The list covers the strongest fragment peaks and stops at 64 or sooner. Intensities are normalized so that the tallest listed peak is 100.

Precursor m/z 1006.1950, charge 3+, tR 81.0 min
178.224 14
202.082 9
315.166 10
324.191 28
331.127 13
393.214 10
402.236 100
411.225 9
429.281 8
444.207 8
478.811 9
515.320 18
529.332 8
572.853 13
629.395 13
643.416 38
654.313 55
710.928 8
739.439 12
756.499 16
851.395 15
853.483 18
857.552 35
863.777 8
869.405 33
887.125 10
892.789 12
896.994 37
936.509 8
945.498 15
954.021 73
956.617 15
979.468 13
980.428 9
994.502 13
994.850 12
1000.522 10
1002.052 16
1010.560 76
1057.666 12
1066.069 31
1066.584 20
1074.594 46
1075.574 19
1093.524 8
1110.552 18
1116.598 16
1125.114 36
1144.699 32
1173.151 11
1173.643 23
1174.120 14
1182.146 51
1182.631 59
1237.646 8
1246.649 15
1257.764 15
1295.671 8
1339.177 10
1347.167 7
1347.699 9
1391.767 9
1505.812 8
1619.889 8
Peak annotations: 402.236 is y4, 515.320 is y5 +I, 643.416 is y6 +K, 756.499 is y7 +I, 857.552 is y8 +T, 429.281 is y8^2, 956.617 is y9 +V, 478.811 is y9^2, 1057.666 is y10 +T, 529.332 is y10^2, 1144.699 is y11 +S, 572.853 is y11^2, 629.395 is y12^2 +L, 710.928 is y13^2 +Y, 739.439 is y14^2 +G, 853.483 is y16^2 +NN, 896.994 is y17^2 +S, 954.021 is y18^2 +N, 1010.560 is y19^2 +L, 1074.594 is y20^2 +Q, 1125.114 is y21^2 +T, 1182.146 is y22^2 +N, 1246.649 is y23^2 +E, 324.191 is b3 +(-17.03)-QVL, 411.225 is b4 +S, 654.313 is b6 +NE, 869.405 is b8 +NT, 1110.552 is b10 +QL, 945.498 is y18-NH3^2, 1002.052 is y19-NH3^2, 1066.069 is y20-NH3^2, 1116.598 is y21-NH3^2, 1237.646 is y23-H2O^2, 393.214 is b4-H2O, 851.395 is b8-H2O, 980.428 is b9-NH3, 1093.524 is b10-NH3, 1347.699 is b25-H2O^2, 1000.522 is precursor-NH3^3, 202.082 is internal-SN, 315.166 is internal-LSN, 331.127 is internal-SNE, 444.207 is internal-LSNE
Candidate: (-17.03)-QVLSNENTQLNSNNGYLSTVTIKIPASK
Estimated confidence: confident
Modifications: cyclisation to pyroglutamate on the N-terminus
Calculated mass: 3015.5513 Da
Mass error: +3.9 ppm
Explained intensity: 77%
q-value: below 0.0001
Organism: Bos taurus

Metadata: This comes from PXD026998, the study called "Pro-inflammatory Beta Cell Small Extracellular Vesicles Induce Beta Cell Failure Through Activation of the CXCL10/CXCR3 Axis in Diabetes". Sample origin: Mus musculus. Sample conditions: strain: MIN6; material: small extracellular vesicles from beta cells; treatment: pro-inflammatory cytokines. Protein digestion was performed with trypsin. The fragmentation method was HCD, and the measurements were made on Orbitrap Fusion Lumos.